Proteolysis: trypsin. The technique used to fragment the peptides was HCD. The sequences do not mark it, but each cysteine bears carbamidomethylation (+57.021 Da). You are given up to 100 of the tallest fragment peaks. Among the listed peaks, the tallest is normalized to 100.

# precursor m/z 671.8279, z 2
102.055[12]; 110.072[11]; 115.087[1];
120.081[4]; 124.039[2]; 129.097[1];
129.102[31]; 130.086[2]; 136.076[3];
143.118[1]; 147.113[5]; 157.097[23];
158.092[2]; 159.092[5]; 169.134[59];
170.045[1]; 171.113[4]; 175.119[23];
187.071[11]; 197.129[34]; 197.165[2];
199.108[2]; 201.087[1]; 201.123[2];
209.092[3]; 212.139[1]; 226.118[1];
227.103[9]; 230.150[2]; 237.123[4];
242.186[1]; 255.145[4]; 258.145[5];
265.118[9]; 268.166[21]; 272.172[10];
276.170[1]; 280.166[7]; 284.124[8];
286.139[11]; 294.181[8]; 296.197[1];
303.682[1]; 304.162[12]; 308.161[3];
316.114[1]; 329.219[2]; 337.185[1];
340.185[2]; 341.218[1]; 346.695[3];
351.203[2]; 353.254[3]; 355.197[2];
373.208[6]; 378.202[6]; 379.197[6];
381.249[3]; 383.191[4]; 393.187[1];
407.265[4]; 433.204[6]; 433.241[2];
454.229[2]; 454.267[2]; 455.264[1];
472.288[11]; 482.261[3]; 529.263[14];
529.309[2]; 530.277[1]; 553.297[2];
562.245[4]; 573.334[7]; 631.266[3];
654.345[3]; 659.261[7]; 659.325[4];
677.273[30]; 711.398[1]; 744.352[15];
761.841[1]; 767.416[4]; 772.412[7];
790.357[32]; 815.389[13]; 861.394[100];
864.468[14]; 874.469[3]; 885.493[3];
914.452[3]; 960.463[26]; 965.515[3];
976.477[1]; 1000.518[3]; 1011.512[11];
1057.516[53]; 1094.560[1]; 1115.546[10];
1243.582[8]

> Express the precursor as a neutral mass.
Result 1341.641 Da; calc: (m/z − 1.00728) × 2.

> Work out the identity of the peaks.
175.119,y1 +R
304.162,y2 +E
433.204,y3 +E
562.245,y4 +E
677.273,y5 +S(+27.99)
790.357,y6 +L
861.394,y7 +A
960.463,y8 +V
1057.516,y9 +P
529.263,y9^2+
1243.582,y11 +GE
157.097,b2 +VG
286.139,b3 +E
383.191,b4 +P
482.261,b5 +V
553.297,b6 +A
158.092,y1-NH3
659.261,y5-H2O
129.102,a2
258.145,a3
355.197,a4
454.267,a5
143.118,int VA-CO
169.134,int PV-CO
171.113,int VA
187.071,int GE
197.129,int PV
199.108,int EP-CO
209.092,int EP-H2O
227.103,int EP
268.166,int PVA
284.124,int GEP
381.249,int PVAL
102.055,immonium E

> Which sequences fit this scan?
1. VGEPVALS(+27.99)EEER (90%)

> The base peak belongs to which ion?
m/z: 861.394 | Ion: y7 | Description: the last 7 residues (ALSEEER), charge 1+

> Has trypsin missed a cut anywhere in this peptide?
No missed cleavages.

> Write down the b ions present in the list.
b2, b3, b4, b5 and b6.

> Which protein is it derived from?
Splicing factor 3B subunit 2 (SF3B2, Q13435, Homo sapiens), residues 135 to 146.